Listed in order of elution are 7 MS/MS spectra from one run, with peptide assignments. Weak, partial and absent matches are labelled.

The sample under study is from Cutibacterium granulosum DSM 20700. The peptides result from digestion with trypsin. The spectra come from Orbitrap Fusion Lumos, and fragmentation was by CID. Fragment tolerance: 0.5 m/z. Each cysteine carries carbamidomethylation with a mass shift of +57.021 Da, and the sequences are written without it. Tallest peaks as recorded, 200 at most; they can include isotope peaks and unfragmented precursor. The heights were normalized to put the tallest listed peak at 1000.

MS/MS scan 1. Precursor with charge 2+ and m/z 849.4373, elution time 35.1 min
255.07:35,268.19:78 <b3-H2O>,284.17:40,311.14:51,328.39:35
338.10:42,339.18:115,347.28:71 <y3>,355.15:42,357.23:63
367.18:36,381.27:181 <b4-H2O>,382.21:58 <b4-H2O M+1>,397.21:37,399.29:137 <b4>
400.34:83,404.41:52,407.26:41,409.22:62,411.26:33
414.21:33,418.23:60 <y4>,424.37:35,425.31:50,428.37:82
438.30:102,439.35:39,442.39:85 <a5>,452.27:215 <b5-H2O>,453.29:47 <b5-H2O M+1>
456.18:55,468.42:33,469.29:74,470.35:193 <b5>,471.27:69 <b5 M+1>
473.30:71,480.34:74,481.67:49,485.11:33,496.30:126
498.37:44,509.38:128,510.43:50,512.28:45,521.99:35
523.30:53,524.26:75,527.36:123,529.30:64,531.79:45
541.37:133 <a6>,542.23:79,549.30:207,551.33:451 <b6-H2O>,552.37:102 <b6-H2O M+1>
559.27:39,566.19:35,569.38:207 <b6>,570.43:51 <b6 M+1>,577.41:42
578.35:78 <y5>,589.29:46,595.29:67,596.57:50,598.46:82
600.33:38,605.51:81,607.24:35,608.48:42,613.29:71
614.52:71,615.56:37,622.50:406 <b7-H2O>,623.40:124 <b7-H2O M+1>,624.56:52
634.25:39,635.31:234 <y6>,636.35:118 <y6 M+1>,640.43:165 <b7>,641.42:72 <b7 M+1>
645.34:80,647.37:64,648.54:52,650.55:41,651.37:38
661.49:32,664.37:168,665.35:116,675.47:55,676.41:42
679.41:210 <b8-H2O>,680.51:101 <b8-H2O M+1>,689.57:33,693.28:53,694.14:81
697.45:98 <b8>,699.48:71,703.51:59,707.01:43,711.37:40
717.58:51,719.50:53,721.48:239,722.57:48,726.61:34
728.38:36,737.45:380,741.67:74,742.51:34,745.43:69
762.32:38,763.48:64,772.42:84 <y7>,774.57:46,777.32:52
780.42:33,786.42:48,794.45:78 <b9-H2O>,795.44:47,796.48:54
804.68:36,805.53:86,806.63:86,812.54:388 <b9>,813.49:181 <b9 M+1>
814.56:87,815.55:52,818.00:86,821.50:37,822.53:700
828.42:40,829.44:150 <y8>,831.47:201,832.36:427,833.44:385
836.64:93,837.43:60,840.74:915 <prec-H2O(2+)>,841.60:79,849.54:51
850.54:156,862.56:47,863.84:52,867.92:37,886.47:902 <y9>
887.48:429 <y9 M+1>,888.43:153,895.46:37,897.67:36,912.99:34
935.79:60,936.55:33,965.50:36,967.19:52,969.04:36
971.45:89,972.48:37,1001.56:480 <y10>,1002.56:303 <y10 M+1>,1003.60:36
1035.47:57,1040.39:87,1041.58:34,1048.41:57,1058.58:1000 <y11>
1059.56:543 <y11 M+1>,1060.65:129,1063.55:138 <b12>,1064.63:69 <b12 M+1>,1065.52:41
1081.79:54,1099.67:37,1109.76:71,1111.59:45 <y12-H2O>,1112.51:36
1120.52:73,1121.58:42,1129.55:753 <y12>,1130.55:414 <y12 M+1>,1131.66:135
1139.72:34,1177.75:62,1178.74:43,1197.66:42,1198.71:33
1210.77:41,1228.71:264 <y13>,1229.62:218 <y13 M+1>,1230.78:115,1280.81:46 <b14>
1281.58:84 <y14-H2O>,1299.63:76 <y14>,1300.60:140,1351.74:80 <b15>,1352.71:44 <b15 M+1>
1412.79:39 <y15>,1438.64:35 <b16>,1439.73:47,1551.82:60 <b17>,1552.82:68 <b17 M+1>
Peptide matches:
1. ATILAVAGN(+0.98)GGHGCASIK [0.99]
Share of listed intensity explained: 52%

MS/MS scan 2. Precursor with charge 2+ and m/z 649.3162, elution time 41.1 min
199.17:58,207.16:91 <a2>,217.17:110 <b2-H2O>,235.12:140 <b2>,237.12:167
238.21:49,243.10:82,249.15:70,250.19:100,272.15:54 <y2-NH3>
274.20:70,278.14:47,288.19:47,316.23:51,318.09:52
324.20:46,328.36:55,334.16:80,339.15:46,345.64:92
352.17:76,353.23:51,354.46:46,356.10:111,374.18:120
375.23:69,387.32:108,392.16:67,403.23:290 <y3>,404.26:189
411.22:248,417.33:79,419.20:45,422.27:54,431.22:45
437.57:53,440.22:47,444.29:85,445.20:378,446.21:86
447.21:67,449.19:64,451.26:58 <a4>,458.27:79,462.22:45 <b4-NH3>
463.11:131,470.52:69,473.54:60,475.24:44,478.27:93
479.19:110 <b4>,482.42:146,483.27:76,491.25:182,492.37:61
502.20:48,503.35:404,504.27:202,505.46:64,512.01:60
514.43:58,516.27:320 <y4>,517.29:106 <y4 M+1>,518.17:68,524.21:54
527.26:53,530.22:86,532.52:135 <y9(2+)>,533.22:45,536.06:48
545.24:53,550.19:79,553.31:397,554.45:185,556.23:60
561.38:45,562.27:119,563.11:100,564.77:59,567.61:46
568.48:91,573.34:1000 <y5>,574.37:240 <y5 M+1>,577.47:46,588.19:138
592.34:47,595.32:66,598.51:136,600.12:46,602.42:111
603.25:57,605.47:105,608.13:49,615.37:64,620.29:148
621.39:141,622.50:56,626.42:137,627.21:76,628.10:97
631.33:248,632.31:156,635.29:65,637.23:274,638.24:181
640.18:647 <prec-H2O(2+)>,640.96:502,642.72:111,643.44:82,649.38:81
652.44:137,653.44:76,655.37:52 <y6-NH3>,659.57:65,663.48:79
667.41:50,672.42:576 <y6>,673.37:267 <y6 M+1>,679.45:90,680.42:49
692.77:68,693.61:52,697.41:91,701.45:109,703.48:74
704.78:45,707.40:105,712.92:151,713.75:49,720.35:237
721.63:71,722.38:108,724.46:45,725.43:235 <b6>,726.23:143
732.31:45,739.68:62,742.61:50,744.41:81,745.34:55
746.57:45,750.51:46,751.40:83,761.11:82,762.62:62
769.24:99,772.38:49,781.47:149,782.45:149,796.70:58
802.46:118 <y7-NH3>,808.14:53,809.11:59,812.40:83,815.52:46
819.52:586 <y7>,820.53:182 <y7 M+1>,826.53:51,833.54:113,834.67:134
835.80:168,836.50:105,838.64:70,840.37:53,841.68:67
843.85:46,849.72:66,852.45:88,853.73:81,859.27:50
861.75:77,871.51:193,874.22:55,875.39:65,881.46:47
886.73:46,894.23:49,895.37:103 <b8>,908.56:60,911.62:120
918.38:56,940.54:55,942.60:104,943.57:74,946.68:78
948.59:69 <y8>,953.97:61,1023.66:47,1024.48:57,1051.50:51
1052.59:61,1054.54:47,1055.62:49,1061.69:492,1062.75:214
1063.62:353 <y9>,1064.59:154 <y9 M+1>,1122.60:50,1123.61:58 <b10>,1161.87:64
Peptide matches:
1. YAN(+0.98)EFVGLNNR [0.98]
Share of listed intensity explained: 27%

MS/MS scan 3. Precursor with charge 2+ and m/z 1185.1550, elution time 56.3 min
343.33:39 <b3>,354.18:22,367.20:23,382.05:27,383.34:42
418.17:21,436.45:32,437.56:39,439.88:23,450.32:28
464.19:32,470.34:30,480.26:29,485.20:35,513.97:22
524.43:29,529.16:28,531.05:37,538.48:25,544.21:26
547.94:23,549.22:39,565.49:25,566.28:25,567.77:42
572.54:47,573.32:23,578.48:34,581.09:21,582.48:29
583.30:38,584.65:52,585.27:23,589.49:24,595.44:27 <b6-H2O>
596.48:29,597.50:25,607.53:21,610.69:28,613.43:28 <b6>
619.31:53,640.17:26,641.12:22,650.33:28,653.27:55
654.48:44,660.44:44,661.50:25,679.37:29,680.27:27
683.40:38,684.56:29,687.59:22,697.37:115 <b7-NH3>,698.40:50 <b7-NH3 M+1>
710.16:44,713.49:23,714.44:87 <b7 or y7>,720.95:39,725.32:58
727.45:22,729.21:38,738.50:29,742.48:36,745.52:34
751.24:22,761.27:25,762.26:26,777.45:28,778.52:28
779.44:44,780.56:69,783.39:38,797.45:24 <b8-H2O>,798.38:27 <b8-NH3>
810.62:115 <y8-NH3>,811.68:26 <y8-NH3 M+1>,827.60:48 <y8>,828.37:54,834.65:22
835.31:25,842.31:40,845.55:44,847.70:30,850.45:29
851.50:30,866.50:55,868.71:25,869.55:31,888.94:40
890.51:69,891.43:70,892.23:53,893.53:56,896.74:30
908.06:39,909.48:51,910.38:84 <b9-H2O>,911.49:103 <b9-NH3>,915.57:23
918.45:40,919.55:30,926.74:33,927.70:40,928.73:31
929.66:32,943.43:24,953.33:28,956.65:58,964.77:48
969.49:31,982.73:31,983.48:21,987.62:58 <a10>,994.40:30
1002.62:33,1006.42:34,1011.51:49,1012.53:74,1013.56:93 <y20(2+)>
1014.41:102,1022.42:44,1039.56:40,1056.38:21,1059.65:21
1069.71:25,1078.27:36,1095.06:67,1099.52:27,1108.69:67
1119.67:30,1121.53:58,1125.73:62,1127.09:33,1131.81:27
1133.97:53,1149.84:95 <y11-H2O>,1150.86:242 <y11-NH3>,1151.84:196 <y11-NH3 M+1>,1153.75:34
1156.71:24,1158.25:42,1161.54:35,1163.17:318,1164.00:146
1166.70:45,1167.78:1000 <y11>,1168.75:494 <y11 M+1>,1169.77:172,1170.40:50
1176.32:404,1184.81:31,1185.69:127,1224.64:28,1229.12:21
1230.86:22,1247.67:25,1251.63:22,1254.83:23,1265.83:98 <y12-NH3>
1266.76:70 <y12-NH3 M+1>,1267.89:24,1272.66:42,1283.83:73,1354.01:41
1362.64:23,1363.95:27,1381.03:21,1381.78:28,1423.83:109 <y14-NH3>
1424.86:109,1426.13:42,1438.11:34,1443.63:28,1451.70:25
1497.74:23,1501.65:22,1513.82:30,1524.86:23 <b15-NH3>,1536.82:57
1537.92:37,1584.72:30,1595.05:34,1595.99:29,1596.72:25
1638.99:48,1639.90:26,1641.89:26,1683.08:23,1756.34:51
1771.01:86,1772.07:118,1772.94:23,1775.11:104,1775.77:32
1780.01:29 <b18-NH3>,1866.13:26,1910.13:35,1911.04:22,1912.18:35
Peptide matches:
1. TLQVGNTTISADQIVLAAGSRPR isolated at M+1 [0.95]
Share of listed intensity explained: 31%

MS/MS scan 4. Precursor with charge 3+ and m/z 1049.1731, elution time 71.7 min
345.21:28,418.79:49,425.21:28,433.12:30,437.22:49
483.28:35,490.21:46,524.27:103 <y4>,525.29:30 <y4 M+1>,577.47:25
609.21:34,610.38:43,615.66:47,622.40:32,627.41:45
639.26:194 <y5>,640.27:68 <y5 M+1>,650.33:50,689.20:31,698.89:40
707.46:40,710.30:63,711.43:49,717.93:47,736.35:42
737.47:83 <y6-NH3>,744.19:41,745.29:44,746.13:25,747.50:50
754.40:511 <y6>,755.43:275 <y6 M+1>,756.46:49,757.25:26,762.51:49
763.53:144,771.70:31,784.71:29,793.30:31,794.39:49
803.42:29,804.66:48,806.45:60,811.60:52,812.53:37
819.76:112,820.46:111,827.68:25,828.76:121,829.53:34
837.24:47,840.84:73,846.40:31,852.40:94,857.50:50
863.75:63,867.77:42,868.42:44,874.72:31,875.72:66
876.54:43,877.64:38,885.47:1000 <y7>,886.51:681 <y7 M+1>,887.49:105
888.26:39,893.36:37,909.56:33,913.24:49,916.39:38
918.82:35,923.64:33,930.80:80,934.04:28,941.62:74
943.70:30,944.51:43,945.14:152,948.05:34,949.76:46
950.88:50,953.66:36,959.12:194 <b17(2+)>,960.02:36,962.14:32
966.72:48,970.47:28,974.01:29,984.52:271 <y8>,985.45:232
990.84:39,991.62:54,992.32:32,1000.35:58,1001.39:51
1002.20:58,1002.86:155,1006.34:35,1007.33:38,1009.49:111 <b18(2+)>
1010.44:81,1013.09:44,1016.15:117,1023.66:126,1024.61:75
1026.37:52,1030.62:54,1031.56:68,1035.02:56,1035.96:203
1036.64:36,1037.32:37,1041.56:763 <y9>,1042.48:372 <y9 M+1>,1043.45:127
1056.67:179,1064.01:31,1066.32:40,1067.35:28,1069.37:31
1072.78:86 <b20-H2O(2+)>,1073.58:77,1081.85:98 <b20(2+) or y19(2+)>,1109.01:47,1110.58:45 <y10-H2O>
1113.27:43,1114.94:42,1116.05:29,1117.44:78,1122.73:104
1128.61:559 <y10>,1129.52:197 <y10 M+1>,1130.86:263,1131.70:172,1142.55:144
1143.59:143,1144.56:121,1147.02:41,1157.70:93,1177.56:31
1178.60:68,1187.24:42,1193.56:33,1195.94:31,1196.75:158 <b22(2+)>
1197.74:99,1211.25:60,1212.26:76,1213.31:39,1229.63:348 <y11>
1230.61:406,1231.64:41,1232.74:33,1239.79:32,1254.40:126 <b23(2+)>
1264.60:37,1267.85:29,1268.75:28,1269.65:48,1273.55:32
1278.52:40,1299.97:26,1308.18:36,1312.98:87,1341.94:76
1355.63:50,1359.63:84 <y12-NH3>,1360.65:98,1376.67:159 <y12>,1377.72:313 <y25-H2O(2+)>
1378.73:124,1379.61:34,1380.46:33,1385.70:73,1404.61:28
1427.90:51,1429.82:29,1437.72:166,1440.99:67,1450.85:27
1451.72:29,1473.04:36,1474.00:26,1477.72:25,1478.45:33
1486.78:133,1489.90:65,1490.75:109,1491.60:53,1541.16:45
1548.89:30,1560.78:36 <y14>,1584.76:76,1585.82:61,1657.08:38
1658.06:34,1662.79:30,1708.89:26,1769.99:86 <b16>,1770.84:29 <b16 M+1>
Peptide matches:
1. ILFGTQAHN(+0.98)CPPTFALFTSGVMDDSYVR [0.45]
2. ILFGTQAHNCPPTFALFTSGVMDDSYVR isolated at M+1 [0.25]
3. ILFGTQ(+0.98)AHNCPPTFALFTSGVMDDSYVR [0.20]

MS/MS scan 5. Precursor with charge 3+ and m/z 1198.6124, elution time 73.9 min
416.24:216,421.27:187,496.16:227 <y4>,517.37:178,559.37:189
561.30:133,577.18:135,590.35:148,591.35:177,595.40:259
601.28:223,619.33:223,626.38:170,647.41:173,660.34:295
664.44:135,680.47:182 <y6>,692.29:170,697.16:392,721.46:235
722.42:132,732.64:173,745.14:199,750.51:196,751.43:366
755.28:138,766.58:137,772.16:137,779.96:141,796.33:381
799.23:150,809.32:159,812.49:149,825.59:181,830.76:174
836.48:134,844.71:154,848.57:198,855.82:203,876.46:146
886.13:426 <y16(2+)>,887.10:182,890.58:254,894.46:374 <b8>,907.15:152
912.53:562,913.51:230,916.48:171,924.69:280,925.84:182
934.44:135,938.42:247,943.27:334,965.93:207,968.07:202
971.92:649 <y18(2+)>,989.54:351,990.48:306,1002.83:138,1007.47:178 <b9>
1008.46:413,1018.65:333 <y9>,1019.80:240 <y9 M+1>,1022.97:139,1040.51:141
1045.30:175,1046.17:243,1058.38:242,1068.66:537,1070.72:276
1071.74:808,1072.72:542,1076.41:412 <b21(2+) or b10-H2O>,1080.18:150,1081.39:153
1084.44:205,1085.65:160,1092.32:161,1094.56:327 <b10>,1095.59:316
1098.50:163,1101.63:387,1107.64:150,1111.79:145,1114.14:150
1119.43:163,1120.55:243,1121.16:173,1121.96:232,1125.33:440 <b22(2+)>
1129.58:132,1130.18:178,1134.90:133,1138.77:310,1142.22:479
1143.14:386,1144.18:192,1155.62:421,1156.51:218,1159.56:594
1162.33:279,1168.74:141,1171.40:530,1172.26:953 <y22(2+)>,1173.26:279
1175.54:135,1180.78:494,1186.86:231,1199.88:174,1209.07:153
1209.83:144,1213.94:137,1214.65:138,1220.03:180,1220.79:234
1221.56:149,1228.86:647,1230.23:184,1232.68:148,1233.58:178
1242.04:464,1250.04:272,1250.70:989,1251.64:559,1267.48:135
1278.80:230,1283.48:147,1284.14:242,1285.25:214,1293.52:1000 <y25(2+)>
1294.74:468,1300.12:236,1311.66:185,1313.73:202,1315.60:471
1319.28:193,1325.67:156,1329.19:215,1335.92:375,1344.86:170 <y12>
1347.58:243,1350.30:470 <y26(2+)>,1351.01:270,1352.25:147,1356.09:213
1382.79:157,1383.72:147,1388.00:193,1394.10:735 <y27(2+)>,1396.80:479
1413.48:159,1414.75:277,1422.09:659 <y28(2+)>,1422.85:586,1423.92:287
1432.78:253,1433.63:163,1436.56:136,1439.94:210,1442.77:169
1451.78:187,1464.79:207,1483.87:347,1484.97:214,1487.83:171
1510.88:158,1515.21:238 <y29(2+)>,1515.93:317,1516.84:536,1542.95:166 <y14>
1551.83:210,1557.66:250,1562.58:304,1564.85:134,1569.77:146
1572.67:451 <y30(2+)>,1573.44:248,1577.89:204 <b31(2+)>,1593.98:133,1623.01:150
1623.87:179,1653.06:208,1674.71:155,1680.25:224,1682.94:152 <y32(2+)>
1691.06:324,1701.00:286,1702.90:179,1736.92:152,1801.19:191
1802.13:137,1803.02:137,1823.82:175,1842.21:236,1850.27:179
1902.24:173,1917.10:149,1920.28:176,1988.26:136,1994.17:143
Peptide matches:
1. DIGYDWGSLSGVTVSIGDVQ(+0.98)TPPTKPQILAGYEK isolated at M+1 [0.80]
2. DIGYDWGSLSGVTVSIGDVQTPPTKPQ(+0.98)ILAGYEK isolated at M+1 [0.10]
Source protein: DNA-directed RNA polymerase subunit beta' (rpoC, A0A9X5LVD1)

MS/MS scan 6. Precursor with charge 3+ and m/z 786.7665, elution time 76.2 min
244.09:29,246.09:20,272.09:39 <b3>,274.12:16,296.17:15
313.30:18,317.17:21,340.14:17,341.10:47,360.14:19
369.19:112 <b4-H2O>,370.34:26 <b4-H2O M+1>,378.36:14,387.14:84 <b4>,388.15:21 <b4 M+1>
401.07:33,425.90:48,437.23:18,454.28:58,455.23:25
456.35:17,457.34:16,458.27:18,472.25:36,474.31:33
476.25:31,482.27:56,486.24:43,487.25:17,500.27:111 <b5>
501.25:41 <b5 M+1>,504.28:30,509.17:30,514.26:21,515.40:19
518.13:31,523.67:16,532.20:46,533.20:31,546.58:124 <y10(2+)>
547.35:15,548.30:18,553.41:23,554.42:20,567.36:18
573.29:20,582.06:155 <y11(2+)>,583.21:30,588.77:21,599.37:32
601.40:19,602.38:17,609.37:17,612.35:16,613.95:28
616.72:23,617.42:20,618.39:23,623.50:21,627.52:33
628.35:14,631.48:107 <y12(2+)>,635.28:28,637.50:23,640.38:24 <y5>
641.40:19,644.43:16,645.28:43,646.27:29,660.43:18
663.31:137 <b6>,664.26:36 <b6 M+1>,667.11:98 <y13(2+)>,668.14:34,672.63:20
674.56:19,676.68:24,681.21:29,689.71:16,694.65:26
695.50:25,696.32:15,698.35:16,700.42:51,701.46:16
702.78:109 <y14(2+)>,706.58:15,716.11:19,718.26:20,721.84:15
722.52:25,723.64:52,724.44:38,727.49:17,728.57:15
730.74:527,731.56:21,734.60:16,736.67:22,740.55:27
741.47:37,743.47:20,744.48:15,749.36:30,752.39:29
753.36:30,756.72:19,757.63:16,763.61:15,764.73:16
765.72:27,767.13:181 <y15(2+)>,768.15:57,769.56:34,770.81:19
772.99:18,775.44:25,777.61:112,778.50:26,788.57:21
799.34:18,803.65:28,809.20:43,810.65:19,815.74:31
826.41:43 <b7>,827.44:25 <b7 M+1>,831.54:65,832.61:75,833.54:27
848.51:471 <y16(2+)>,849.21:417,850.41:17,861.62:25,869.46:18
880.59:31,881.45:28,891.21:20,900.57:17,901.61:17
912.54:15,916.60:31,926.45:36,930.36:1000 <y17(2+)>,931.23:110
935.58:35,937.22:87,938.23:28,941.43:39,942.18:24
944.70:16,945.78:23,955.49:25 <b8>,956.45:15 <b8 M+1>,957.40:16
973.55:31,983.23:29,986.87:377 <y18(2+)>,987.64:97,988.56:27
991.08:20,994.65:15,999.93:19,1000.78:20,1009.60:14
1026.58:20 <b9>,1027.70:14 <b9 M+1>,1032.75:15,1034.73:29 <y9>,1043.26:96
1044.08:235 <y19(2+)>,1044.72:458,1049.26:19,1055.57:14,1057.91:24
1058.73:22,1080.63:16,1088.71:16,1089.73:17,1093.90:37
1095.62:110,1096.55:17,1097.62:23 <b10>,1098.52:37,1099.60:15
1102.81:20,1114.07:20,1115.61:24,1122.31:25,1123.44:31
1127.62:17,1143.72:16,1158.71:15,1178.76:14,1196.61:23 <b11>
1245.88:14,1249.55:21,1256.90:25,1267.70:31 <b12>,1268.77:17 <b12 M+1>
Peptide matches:
1. N(+0.98)GVDLYYEAAVAGAIPIVRPLR [0.95]
Share of listed intensity explained: 39%

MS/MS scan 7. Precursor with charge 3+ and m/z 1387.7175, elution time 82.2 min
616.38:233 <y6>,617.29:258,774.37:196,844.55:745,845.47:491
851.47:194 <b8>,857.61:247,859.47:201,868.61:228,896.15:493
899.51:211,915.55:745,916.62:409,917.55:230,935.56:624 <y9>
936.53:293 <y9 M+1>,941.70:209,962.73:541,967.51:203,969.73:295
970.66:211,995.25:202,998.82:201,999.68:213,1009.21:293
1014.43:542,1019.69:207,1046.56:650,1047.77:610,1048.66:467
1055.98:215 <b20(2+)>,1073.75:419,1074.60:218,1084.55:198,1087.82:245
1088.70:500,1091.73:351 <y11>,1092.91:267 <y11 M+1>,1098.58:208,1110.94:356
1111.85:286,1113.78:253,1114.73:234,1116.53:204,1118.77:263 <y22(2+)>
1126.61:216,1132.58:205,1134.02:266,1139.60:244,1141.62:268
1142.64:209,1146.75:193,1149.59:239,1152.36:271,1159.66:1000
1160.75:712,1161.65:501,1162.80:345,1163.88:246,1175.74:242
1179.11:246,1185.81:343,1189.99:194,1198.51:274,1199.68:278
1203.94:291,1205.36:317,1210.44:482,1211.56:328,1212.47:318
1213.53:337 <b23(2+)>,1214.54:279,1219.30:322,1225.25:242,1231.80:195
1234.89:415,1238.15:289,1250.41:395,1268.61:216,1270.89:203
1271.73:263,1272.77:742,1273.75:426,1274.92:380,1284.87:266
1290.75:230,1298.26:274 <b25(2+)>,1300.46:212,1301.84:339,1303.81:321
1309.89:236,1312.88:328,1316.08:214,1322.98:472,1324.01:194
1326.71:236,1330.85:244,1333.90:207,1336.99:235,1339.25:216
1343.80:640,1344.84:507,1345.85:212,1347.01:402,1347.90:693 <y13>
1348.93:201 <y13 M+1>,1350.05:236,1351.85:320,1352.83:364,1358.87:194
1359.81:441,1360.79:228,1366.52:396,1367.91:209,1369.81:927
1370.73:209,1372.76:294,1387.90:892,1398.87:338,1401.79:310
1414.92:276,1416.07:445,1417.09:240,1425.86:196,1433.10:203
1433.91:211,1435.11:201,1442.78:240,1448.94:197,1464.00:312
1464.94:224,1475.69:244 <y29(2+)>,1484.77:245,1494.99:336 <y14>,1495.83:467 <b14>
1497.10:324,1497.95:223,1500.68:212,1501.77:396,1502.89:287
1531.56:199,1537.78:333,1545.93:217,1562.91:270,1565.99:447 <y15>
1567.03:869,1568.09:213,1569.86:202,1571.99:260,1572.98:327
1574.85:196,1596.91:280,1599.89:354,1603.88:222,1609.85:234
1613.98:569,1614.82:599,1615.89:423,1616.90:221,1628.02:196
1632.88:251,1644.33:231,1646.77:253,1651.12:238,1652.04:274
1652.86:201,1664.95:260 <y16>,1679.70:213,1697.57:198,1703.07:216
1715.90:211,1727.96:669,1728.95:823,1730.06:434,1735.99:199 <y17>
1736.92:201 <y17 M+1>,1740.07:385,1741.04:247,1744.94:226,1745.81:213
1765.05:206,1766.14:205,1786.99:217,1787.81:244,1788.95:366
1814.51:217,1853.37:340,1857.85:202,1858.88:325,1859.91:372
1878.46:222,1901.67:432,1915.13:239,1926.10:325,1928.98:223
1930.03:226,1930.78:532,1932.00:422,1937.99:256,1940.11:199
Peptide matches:
1. AVTHPDETLFVVDAMIGQDAVNTAVAFQQGVGFDGVVLTK isolated at M+1 [0.60]
2. AVTHPDETLFVVDAMIGQDAVN(+0.98)TAVAFQQGVGFDGVVLTK [0.20]
3. AVTHPDETLFVVDAMIGQ(+0.98)DAVNTAVAFQQGVGFDGVVLTK [0.05]
Source protein: Signal recognition particle protein (ffh, U1F8Y4)